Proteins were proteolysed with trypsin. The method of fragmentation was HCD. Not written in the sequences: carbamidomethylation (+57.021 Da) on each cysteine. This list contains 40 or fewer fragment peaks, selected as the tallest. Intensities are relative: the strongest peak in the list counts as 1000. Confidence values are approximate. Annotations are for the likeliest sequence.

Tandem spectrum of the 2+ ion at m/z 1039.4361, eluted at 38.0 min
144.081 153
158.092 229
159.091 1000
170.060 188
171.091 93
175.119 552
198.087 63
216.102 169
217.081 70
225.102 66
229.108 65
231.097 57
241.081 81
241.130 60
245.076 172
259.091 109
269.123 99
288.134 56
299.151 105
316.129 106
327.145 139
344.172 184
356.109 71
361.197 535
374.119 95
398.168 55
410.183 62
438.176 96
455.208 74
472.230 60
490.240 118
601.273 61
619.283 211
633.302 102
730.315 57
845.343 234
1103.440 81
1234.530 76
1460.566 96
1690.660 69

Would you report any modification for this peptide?
None to report.

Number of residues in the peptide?
Peptide length = 15 residues.

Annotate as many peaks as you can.
158.092 y1-NH3
159.091 W immonium
175.119 y1
217.081 internal-ED-CO
231.097 internal-EE-CO
241.081 internal-EE-H2O
245.076 internal-ED
259.091 internal-EE
288.134 a2
316.129 b2
344.172 y2-NH3
356.109 internal-EED-H2O
361.197 y2
374.119 internal-EED
455.208 b3-NH3
472.230 b3
490.240 y3
601.273 b4
619.283 y4
730.315 b5
845.343 b6

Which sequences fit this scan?
WEREEDEEQVEEEWR
Chance of being right: 0.99

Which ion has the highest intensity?
You are looking at W immonium at m/z 159.091, which corresponds to the immonium ion of tryptophan.

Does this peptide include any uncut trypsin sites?
1 missed: after R3.

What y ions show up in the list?
y1, y2, y3 and y4.